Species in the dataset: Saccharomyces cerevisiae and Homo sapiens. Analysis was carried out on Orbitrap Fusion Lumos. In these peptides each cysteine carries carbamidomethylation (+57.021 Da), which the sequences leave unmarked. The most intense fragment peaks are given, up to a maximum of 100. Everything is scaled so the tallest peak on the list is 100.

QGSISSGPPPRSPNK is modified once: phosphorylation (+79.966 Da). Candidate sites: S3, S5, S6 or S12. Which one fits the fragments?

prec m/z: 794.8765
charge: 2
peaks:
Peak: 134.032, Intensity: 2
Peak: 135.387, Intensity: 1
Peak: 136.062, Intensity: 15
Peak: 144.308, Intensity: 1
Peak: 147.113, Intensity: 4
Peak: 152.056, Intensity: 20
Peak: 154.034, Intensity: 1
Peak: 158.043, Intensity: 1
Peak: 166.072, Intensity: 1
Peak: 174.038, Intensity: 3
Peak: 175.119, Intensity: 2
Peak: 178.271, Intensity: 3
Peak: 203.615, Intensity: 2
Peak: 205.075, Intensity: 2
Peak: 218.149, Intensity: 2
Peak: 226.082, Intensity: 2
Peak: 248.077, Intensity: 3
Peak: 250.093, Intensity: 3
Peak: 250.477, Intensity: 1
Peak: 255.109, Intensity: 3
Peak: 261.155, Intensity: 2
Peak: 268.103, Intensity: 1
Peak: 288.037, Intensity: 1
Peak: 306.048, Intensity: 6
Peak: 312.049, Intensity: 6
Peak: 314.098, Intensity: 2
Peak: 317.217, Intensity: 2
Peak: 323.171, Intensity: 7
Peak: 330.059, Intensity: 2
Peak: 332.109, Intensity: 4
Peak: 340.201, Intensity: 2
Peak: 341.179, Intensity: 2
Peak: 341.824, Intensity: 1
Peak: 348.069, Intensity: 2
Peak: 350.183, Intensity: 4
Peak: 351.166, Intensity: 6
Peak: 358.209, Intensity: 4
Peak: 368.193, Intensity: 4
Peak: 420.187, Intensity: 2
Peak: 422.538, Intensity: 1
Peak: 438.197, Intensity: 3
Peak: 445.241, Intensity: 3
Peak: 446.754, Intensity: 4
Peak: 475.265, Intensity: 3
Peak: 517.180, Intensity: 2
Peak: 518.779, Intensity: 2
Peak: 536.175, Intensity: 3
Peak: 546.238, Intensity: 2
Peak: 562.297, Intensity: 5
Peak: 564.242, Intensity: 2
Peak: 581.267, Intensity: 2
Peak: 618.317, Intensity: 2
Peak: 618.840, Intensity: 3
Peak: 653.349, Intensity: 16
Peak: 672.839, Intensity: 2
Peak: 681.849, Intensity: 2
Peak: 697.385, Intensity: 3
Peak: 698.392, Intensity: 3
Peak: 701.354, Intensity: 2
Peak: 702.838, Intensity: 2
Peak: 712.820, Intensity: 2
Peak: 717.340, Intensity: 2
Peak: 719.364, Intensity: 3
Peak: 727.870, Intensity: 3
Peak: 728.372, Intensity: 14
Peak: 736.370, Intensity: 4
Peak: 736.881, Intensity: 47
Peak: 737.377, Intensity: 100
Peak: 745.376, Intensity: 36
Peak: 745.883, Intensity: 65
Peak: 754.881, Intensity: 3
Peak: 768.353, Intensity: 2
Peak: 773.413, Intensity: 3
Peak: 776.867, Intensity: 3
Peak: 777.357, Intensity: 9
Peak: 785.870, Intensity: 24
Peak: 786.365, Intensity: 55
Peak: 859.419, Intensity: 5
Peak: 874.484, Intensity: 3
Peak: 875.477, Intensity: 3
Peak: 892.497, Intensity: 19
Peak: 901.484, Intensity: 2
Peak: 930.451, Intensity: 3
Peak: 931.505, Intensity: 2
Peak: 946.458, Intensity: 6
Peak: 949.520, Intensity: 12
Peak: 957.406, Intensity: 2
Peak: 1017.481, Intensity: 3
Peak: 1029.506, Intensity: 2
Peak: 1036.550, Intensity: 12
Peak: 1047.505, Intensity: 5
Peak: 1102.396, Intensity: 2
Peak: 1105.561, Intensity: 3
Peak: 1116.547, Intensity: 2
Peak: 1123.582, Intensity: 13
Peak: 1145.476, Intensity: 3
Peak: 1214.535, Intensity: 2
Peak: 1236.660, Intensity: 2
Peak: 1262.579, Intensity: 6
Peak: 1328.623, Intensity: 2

The site is S3, that is, QGS[+79.9663]ISSGPPPRSPNK. The fragment evidence, y11++ at 562.297, y12++ at 618.840 and y11 at 1123.582, agrees with S3 but not with S5. S3 accounts for y11++ at 562.297, y10 at 1036.550 and y11 at 1123.582, which S6 cannot do. It is S3, and not S12, that fits y8 at 892.497, y10 at 1036.550 and y11 at 1123.582.

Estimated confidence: 0.99
Assignments:
745.883 precursor-H3PO4++
786.365 precursor-NH3++
785.870 precursor-H2O++
892.497 y8
653.349 y13-H3PO4++
1123.582 y11
1036.550 y10
949.520 y9
562.297 y11++
446.754 y8++
358.209 y3
368.193 b4-H3PO4
147.113 y1
1105.561 y11-H2O
698.392 y6
255.109 b3-H3PO4
445.241 y4
875.477 y8-NH3
874.484 y8-H2O
475.265 y9++
536.175 b5-NH3
618.840 y12++
564.242 b11-NH3++
1236.660 y12
672.839 b14-H3PO4++
681.849 y14-H3PO4++
931.505 y9-H2O
518.779 y10++
340.201 y3-H2O
261.155 y2
341.179 y3-NH3
712.820 b14-H2O++
1214.535 b12-NH3